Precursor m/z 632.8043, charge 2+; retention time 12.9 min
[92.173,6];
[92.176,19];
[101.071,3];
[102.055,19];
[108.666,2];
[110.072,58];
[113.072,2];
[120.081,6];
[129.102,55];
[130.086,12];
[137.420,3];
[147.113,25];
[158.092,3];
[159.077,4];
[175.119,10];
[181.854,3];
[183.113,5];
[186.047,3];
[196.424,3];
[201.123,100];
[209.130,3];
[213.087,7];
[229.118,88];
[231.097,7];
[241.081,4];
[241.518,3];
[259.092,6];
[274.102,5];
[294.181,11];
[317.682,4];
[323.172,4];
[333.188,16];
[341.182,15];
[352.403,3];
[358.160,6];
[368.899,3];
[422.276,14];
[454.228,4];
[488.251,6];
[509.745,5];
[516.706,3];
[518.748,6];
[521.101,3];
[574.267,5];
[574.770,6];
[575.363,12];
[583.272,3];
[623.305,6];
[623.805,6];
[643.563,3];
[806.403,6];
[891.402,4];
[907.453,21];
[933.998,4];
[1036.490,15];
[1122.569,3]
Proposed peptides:
1. VEETGDPDKFK (prob. 99%)
Formula: C55H85N13O21
Calculated mass: 1263.5983 Da
Precursor mass error: -3.4 ppm
Intensity explained: 71%
Bonds covered: 8 of 10
Measured neutral mass: 1263.594 Da
Stretches of unproven order: G5-D6, P7-D8
What each peak is:
[92.173,6] "?";
[92.176,19] "?";
[101.071,3] "?";
[102.055,19] "imm(E)";
[108.666,2] "?";
[110.072,58] "?";
[113.072,2] "?";
[120.081,6] "imm(F)";
[129.102,55] "y1-H2O";
[130.086,12] "y1-NH3";
[137.420,3] "?";
[147.113,25] "y1";
[158.092,3] "?";
[159.077,4] "int(TG)";
[175.119,10] "?";
[181.854,3] "?";
[183.113,5] "?";
[186.047,3] "?";
[196.424,3] "?";
[201.123,100] "a2";
[209.130,3] "?";
[213.087,7] "int(DP)";
[229.118,88] "b2";
[231.097,7] "int(ET)";
[241.081,4] "int(EE-H2O)";
[241.518,3] "?";
[259.092,6] "int(EE)";
[274.102,5] "int(TGD)";
[294.181,11] "y2";
[317.682,4] "y5^2+";
[323.172,4] "?";
[333.188,16] "?";
[341.182,15] "int(PDK)";
[352.403,3] "?";
[358.160,6] "b3";
[368.899,3] "?";
[422.276,14] "y3";
[454.228,4] "y8^2+";
[488.251,6] "int(PDKF)";
[509.745,5] "y9-H2O^2+";
[516.706,3] "?";
[518.748,6] "y9^2+";
[521.101,3] "?";
[574.267,5] "y10-H2O^2+";
[574.770,6] "y10-H2O^2+ M+1";
[575.363,12] "?";
[583.272,3] "y10^2+";
[623.305,6] "?";
[623.805,6] "p-H2O^2+";
[643.563,3] "?";
[806.403,6] "y7";
[891.402,4] "?";
[907.453,21] "y8";
[933.998,4] "?";
[1036.490,15] "y9";
[1122.569,3] "?"

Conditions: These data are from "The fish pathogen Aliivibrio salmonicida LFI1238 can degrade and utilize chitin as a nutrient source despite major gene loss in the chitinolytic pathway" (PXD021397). The sample originates from Aliivibrio salmonicida LFI1238. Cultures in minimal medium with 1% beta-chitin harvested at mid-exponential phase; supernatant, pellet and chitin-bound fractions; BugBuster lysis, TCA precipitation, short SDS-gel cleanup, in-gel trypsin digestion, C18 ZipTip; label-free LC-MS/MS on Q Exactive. Conditions of this sample: strain: LFI1238; medium: minimal medium with 1% beta-chitin as sole carbon source; time: mid-exponential phase. Protease: trypsin. Acquisition: HCD on Q Exactive.